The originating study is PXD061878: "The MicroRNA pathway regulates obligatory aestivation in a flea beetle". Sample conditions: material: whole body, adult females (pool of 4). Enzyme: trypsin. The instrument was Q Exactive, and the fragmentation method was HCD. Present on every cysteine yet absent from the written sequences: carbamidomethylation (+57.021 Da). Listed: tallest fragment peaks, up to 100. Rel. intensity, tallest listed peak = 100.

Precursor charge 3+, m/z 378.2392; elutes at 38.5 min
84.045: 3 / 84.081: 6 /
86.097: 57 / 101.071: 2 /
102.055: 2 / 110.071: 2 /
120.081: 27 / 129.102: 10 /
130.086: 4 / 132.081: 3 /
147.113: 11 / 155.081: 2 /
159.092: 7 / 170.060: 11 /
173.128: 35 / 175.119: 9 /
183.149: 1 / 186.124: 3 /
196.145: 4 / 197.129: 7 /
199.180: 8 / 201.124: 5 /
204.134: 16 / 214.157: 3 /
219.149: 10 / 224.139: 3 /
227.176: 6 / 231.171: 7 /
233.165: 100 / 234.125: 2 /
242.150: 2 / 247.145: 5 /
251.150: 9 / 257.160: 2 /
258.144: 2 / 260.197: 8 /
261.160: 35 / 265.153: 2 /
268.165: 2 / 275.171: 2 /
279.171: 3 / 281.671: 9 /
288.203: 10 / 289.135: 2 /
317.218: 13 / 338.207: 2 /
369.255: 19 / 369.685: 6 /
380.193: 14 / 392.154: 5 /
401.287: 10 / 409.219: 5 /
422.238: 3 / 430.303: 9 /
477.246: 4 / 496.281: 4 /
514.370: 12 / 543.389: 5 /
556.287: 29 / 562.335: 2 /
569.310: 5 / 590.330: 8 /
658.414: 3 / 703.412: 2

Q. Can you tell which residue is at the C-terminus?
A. Lysine (K).

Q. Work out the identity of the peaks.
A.
147.113 y(1)
204.134 y(2)
317.218 y(3)
430.303 y(4)
543.389 y(5)
251.150 b(2)
380.193 b(3)
477.246 b(4)
590.330 b(5)
703.412 b(6)
129.102 y(1)-H2O
130.086 y(1)-NH3
186.124 y(2)-H2O
562.335 a(5)
84.045 Imm-E-H2O
84.081 Imm-K-NH3
86.097 Imm-L/I
102.055 Imm-E
110.071 Imm-H

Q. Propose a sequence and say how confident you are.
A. LHEPILLLGK
Probability: 0.90

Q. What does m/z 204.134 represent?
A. The ion y(2) gives the peak at m/z 204.134; it corresponds to the last 2 residues (GK), charge 1+.

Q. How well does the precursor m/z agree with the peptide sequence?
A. The m/z calculates to 378.2411, so the error is -5.1 ppm.